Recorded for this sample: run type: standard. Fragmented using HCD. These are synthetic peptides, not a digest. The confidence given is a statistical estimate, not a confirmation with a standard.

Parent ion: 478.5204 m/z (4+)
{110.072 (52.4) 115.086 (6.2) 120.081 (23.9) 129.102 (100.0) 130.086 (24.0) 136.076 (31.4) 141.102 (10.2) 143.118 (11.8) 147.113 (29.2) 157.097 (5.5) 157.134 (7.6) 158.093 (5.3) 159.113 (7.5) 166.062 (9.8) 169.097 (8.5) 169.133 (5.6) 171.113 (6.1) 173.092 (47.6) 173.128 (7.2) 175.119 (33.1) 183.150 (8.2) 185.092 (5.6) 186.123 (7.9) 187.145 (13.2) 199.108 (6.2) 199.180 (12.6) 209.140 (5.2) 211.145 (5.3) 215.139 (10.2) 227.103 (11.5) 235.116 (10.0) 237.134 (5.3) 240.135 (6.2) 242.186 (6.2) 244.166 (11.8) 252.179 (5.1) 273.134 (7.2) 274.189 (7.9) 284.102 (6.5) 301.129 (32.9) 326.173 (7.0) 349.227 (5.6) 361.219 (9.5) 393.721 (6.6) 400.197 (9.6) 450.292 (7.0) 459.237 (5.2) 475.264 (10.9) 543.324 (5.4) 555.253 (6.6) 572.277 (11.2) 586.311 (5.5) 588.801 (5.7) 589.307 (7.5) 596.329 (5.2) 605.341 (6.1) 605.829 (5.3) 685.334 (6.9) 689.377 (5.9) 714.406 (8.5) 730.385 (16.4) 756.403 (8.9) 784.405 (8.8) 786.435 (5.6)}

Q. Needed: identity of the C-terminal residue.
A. R, arginine.

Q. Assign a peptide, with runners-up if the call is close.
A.
  YHVKVLRPESLNNSVR 99%

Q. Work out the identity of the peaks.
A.
y1 175.119
y2 274.189
y3 361.219
y4 475.264
y5 589.307
y10++ 586.311
b2 301.129
b3 400.197
b10++ 605.341
y1-NH3 158.093
y5-NH3 572.277
b10-H2O++ 596.329
a2 273.134
immonium H 110.072
immonium Y 136.076

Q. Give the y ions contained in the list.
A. y1, y2, y3, y4, y5 and y10.

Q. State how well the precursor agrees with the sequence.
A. The theoretical value, m/z 478.5194, yields a relative error of +2.0 ppm.

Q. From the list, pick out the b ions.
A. b2, b3 and b10.